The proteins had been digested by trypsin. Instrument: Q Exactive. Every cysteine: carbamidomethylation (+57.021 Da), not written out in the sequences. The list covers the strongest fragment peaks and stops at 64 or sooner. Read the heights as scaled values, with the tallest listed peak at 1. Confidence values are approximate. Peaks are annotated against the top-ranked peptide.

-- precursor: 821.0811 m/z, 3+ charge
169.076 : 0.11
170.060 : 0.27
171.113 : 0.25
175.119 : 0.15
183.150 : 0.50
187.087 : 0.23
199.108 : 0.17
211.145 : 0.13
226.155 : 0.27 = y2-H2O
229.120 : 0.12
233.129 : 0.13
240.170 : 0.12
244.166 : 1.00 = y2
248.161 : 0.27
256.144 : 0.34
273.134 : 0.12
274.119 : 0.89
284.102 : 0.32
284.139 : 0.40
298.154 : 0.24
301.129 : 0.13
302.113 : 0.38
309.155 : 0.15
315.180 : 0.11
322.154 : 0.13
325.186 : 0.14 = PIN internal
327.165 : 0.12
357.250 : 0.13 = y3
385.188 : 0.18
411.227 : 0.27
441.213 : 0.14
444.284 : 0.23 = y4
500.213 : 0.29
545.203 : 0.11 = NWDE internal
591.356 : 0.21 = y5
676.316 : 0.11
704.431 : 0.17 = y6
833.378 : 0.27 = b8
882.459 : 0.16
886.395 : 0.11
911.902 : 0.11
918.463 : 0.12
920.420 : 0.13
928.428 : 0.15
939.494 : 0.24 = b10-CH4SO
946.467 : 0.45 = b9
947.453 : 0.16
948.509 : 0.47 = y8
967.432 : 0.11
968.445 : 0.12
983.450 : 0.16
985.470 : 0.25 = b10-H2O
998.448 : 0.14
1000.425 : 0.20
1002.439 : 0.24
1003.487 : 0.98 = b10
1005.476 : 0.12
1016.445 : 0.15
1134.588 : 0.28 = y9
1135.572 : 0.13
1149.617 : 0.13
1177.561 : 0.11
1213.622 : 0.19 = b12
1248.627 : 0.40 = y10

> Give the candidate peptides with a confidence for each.
KGTINM(ox)DGLGPINWDELFSLPK
Confidence: very likely